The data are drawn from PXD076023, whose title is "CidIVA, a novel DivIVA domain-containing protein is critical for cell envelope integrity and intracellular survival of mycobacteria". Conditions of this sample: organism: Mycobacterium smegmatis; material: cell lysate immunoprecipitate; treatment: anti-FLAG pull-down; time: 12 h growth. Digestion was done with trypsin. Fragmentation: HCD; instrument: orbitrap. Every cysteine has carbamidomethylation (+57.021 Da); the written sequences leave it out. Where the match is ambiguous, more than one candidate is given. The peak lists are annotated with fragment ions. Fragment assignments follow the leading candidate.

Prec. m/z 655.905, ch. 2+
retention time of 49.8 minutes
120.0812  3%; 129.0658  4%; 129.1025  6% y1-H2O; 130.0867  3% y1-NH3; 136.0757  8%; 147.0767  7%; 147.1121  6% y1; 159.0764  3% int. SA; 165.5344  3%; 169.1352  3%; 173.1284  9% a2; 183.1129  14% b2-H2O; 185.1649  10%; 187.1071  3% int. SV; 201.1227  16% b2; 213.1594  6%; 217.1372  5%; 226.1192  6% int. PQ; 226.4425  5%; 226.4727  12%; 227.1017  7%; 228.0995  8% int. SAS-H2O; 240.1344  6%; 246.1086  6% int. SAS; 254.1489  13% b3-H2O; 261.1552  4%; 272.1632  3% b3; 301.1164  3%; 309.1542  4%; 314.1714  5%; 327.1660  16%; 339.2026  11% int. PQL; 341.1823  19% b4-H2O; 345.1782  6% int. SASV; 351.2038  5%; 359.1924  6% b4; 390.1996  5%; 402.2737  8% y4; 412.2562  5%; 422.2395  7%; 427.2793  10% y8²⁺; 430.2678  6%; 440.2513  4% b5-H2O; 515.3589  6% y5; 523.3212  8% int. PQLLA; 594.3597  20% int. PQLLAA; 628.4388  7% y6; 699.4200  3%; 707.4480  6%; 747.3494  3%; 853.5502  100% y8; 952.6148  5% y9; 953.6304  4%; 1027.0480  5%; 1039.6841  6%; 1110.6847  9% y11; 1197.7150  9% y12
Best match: ISASVPQLLAAIK
P(correct): 99%
Runners-up: none
PTMs: none | Theoretical neutral mass: 1309.7969 Da | Bonds covered: 9 of 12 | Precursor neutral mass: 1309.795 Da | Peptide ends: one end was not made by the enzyme | Stretches of unproven order: P6-Q7, A10-I12